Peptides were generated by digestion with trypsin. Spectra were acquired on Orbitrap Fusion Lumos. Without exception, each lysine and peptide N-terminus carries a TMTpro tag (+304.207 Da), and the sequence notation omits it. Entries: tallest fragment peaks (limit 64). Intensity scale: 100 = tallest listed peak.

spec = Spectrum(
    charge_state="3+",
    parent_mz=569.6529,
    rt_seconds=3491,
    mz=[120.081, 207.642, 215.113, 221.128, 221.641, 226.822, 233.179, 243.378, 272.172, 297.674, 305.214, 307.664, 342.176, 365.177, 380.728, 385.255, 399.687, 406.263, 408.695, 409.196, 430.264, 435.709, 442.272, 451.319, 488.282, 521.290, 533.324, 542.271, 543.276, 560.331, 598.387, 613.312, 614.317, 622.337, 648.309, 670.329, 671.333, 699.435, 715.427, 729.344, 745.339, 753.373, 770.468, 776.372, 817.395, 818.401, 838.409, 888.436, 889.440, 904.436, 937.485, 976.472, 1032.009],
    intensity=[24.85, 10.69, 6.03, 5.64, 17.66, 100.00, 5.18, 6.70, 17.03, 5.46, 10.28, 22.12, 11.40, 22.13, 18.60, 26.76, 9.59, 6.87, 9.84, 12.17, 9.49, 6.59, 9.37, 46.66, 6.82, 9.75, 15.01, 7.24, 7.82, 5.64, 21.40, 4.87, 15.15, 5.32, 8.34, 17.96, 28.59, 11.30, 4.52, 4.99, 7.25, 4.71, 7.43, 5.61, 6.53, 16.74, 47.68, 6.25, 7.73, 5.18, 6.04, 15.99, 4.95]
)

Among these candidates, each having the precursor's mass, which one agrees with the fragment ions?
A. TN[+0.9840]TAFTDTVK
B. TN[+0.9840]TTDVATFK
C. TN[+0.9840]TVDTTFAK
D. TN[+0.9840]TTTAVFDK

Answer: B
A count of matched b and y ions gives 4 for A, 9 for B, 6 for C and 5 for D.

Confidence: 99%
Marked peaks:
120.081  imm F
305.214  tag ion
406.263  b1
451.319  y1
521.290  b2
598.387  y2
622.337  b3
699.435  y3
770.468  y4
838.409  b5
937.485  b6